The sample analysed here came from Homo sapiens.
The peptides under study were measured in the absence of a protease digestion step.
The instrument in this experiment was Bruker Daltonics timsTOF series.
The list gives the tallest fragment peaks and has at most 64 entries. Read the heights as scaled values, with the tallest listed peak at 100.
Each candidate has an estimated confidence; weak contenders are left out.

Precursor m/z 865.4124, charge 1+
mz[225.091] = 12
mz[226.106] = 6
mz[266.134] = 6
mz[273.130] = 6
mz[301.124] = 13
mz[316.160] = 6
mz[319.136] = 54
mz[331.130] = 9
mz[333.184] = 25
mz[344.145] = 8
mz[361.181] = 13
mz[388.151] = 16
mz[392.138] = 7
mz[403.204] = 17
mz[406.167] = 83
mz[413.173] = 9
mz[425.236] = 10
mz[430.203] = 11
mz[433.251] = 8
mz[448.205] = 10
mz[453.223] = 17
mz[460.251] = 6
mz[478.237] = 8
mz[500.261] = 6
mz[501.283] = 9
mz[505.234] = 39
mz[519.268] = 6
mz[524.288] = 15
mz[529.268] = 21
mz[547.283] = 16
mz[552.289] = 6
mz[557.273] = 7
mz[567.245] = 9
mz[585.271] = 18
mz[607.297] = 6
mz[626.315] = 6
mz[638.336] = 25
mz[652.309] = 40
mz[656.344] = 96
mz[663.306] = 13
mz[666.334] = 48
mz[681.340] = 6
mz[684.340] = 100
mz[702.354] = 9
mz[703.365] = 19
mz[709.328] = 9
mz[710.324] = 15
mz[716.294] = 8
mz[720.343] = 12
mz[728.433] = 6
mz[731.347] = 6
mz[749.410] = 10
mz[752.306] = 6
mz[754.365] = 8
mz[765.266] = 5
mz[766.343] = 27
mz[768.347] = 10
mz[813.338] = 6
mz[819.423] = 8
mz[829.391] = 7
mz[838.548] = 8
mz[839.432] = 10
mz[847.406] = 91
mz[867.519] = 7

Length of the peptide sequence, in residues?
8 residues in total.

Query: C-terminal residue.
Tyrosine, symbol Y.

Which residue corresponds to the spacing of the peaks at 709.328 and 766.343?
For a gap of 57.015, the match is glycine (G), with residue mass 57.021.

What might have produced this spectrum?
- VGGFVSHY (prob. 0.99)

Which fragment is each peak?
684.340 (b7) | 656.344 (a7) | 847.406 (parent-H2O) | 406.167 (y3) | 319.136 (y2) | 666.334 (b7-H2O) | 652.309 (y5) | 505.234 (y4) | 766.343 (y7) | 333.184 (a4) | 529.268 (b6-H2O) | 388.151 (y3-H2O) | 547.283 (b6) | 301.124 (y2-H2O) | 361.181 (b4) | 709.328 (y6) | 460.251 (b5)

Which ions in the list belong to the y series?
y2, y3, y4, y5, y6 and y7.

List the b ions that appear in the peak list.
b4, b5, b6 and b7.

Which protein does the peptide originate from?
Unconventional myosin-VI (MYO6, Q9UM54), residues 221 to 228.

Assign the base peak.
m/z 684.340 is assigned as b7, that is, the first 7 residues (VGGFVSH), charge 1+.